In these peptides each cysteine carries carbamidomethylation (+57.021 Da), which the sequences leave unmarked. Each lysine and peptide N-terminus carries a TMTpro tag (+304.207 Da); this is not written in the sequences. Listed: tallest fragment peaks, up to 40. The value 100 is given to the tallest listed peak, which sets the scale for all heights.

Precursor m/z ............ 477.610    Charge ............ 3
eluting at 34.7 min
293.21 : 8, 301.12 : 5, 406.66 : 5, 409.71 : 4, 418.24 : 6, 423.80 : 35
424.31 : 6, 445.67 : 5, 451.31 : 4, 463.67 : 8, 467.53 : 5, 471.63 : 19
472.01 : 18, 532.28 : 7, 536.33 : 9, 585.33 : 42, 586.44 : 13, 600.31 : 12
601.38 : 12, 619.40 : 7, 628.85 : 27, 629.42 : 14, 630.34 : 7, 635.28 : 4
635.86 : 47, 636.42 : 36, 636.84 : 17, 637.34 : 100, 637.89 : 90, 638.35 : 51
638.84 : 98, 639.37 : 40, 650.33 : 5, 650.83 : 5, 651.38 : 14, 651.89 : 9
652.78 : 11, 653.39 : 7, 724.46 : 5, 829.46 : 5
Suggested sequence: LNSARPQQGR
Estimated probability: 0.99
Monoisotopic mass: 1429.8074 Da
Matched intensity: 24%
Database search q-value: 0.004
From protein: Serine protease (KY5_5120, A0A291QF06)
Neutral mass: 1429.808 Da
Order not shown by the fragments: A4-R5, P6-Q7
Peaks accounted for: [(293.21, "y5(2+)"), (406.66, "y7(2+)"), (418.24, "b1"), (423.80, "b5(2+)"), (471.63, "parent-18(3+)"), (532.28, "b2"), (536.33, "b7(2+)"), (585.33, "y5"), (586.44, "y5 13C"), (600.31, "b8(2+)"), (619.40, "b3"), (628.85, "b9(2+)"), (829.46, "b5-17")]

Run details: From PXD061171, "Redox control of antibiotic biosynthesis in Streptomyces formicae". Organism(s): Streptomyces formicae. Sample conditions: material: whole-cell biomass; medium: SFM agar; time: 5 days growth. The protease used was trypsin. Mass spectrometer: Orbitrap Eclipse. Fragmentation method: CID. Fragments were measured at unit resolution, so match them within 0.5 m/z.